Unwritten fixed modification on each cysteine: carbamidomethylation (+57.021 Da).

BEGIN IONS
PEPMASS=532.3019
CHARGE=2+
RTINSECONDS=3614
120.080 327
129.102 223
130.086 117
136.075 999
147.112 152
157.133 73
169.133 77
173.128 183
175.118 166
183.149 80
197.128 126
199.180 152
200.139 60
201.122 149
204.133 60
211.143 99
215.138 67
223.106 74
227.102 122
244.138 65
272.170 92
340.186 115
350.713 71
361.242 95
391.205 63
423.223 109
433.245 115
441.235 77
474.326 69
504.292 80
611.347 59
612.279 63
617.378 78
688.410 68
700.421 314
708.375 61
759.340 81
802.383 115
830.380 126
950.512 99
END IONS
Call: ISYPELTLK, 0.99
Modified residues: none; Molecular formula: C50H82N10O15; Matched intensity: 56%; Cleavages seen: 6 of 8; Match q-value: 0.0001; From protein: Lysosomal-trafficking regulator (Lyst, P97412); Stretches of unproven order: P4-E5, T7-L8
Ions assigned:
m/z 147.112: y1
m/z 361.242: y3
m/z 474.326: y4
m/z 700.421: y6
m/z 350.713: y6(2+)
m/z 950.512: y8
m/z 201.122: b2
m/z 129.102: y1-H2O
m/z 130.086: y1-NH3
m/z 173.128: a2
m/z 197.128: internal-LT-H2O
m/z 215.138: internal-LT
m/z 227.102: internal-PE
m/z 340.186: internal-PEL
m/z 441.235: internal-PELT
m/z 136.075: imm Y

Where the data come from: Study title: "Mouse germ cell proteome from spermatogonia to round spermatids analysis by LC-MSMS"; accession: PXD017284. The sample under study is from Mus musculus. Conditions of this sample: material: male germ cells; fraction: fraction 3. Protein digestion was performed with trypsin. Setup: Q Exactive HF, HCD.